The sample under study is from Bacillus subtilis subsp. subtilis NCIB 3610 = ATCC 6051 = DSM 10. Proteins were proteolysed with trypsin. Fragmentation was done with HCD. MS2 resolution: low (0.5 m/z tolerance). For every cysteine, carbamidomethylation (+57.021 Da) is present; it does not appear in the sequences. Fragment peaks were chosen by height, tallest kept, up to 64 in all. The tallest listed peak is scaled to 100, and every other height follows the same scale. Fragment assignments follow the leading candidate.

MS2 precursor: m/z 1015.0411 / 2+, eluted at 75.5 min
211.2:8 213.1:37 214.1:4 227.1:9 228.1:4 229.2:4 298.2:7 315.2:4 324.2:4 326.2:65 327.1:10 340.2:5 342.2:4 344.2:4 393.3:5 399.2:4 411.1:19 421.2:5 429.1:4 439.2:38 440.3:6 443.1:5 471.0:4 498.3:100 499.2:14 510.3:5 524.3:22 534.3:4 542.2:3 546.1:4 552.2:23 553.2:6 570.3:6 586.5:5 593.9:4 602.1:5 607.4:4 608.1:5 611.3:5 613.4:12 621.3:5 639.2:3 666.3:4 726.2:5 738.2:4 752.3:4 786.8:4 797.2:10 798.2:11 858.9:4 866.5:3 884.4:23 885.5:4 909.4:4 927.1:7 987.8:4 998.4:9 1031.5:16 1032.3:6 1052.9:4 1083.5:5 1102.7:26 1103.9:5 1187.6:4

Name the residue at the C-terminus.
Arginine, i.e. R.

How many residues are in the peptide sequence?
Number of residues: 18.

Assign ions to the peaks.
b2 (213.1); a3 (298.2); b3 (326.2); a4 (411.1); b4-H2O (421.2); b4 (439.2); b4 M+1 (440.3); y4 (498.3); y4 M+1 (499.2); a5 (524.3); b5-H2O (534.3); b5 (552.2); b5 M+1 (553.2); y5 (613.4); y6 (726.2); y7 (797.2); b7 (798.2); y8-H2O (866.5); y8 (884.4); y8 M+1 (885.5); b8-H2O (909.4); b9 (998.4); y9 (1031.5); y9 M+1 (1032.3); y10 (1102.7); y10 M+1 (1103.9)

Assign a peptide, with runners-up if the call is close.
PDILLMDEAFSALDPLIR
Confidence: 99%
Other possibilities: n/a

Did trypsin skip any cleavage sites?
Missed sites: 0.